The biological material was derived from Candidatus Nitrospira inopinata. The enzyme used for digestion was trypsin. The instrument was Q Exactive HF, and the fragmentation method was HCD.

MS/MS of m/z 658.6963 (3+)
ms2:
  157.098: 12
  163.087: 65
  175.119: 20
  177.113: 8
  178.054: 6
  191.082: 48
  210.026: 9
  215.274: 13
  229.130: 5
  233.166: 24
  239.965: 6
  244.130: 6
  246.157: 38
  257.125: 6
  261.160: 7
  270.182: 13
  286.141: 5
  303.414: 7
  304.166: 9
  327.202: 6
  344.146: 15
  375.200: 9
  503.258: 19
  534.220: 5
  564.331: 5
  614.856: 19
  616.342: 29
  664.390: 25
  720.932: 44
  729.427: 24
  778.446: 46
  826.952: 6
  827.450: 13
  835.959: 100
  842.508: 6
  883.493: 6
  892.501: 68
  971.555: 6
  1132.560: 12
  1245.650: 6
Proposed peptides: {"(carb)-FLDDLVTRELLLQEAR": "90%"}
Formula: C87H144N24O28
Calculated mass: 1973.0582 Da
Explained intensity: 84%
Bonds covered: 15 of 15
Protein: peptidylprolyl isomerase (NITINOP_1468, A0A0S4KVQ5)
Residues: 91-106
Precursor neutral mass: 1973.067 Da
Residues whose order the peaks leave open: none
Ions assigned: 163.087 (a1+), 175.119 (y1+), 191.082 (b1+), 229.130 (y2-NH3+), 246.157 (y2+), 304.166 (b2+), 344.146 (internal-LDD), 375.200 (y3+), 503.258 (y4+), 534.220 (b4+), 564.331 (y9++), 614.856 (y10++), 616.342 (y5+), 664.390 (y11++), 720.932 (y12++), 729.427 (y6+), 778.446 (y13++), 826.952 (y14-H2O++), 827.450 (y14-NH3++), 835.959 (y14++), 842.508 (y7+), 883.493 (y15-H2O++), 892.501 (y15++), 971.555 (y8+), 1132.560 (b9+), 1245.650 (b10+)